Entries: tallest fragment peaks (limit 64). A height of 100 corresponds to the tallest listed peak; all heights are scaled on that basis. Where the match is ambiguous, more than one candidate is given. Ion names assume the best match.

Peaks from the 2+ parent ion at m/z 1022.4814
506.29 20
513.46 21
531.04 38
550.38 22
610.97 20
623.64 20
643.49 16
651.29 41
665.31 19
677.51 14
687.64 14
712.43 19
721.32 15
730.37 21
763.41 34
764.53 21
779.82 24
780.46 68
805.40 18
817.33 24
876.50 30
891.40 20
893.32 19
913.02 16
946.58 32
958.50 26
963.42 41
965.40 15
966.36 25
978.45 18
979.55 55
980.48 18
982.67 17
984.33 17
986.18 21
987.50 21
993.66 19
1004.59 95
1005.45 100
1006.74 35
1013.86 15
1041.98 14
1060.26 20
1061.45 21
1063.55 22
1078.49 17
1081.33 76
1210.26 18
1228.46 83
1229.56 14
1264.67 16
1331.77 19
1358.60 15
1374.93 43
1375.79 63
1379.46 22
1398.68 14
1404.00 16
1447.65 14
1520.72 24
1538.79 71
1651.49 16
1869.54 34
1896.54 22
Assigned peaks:
b5	506.29
b6-H2O	651.29
y6	665.31
y7	780.46
b8	963.42
y8	966.36
b9-H2O	1060.26
y9-H2O	1063.55
b9	1078.49
y9	1081.33
y10	1228.46
y10+i	1229.56
b10	1264.67
y11-NH3	1358.60
y11	1375.79
b11	1379.46
y12-H2O	1520.72
y12	1538.79
b14	1651.49
Candidates, best first:
1. SDGFVYFFDWDNGTLVR(+6) (prob. 0.99)
Elemental formula: C90[13C]6H128N22O28 | Theoretical neutral mass: 2042.9470 Da | Source protein: Coatomer subunit beta' (SEC27, P41811) | Location: 449-465 | Order not shown by the fragments: S1-V5, N12-T14, L15-R17

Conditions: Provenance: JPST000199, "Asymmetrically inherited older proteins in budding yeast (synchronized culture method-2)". The sample was taken from Saccharomyces cerevisiae. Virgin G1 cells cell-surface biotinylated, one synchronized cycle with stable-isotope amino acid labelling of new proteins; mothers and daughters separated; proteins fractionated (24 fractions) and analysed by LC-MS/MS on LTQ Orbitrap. Experimental condition: run type: fraction series; material: daughter cells; time: one synchronized cell cycle from virgin G1 cells; fraction: 1. Proteolytic enzyme: trypsin. The measurements were made on LTQ Orbitrap. Fragment tolerance: 0.5 m/z.